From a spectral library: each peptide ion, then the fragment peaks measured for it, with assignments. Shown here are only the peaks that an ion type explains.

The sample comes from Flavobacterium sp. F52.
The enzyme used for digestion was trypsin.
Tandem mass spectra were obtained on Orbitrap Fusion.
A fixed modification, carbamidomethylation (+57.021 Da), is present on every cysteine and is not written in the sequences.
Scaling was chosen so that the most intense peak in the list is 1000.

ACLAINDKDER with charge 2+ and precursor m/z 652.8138
232.075 (rel. int. 112) <b2>
274.123 (rel. int. 58) <int CL>
304.161 (rel. int. 391) <y2>
345.159 (rel. int. 207) <b3>
416.194 (rel. int. 434) <b4>
473.200 (rel. int. 41) <int NDKD>
480.738 (rel. int. 85) <y8^2>
528.764 (rel. int. 42) <y9-NH3^2>
529.274 (rel. int. 70) <b5>
537.282 (rel. int. 227) <y9^2>
547.280 (rel. int. 155) <y4>
617.294 (rel. int. 408) <y10^2>
644.306 (rel. int. 143) <p-NH3^2>
662.310 (rel. int. 247) <y5>
758.346 (rel. int. 45) <b7>
759.330 (rel. int. 81) <y6-NH3>
776.351 (rel. int. 984) <y6>
889.435 (rel. int. 733) <y7>
943.445 (rel. int. 83) <y8-NH3>
960.469 (rel. int. 1000) <y8>
1001.467 (rel. int. 113) <b9>
1073.553 (rel. int. 325) <y9>
How sure: very strong, 99%